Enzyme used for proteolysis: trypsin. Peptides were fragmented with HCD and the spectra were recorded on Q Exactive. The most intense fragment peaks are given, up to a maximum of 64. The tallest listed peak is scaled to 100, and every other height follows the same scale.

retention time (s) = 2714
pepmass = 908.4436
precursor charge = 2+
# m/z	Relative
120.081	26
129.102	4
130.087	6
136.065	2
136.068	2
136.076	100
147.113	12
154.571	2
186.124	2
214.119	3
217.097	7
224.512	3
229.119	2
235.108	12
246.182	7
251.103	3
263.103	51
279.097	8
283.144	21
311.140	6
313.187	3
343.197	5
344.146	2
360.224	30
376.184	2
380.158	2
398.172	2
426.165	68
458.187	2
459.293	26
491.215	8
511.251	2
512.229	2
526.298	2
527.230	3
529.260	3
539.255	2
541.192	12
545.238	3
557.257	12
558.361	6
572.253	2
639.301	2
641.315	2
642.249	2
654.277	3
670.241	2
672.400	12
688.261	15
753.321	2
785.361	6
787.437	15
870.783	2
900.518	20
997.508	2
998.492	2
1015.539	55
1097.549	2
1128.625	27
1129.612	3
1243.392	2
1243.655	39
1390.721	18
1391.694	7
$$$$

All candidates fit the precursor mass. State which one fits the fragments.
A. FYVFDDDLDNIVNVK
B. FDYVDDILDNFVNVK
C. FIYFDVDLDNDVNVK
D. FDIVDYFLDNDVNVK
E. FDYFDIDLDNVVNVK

FDYFDIDLDNVVNVK, option E. Ion matches (b and y): 5 for A, 7 for B, 4 for C, 6 for D and 15 for E.

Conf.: 0.99
Assignments:
147.113: y1
246.182: y2
360.224: y3
459.293: y4
558.361: y5
672.400: y6
787.437: y7
900.518: y8
1015.539: y9
1128.625: y10
1243.655: y11
1390.721: y12
263.103: b2
426.165: b3
688.261: b5
129.102: y1-H2O
130.087: y1-NH3
343.197: y3-NH3
235.108: a2
398.172: a3
186.124: int(NV-CO)
214.119: int(NV)
229.119: int(DI)
251.103: int(DY-CO)
279.097: int(DY)
283.144: int(YF-CO)
311.140: int(YF)
313.187: int(NVV)
344.146: int(DID)
376.184: int(FDI)
458.187: int(DLDN)
491.215: int(FDID)
541.192: int(DYFD)
120.081: Imm-F
136.076: Imm-Y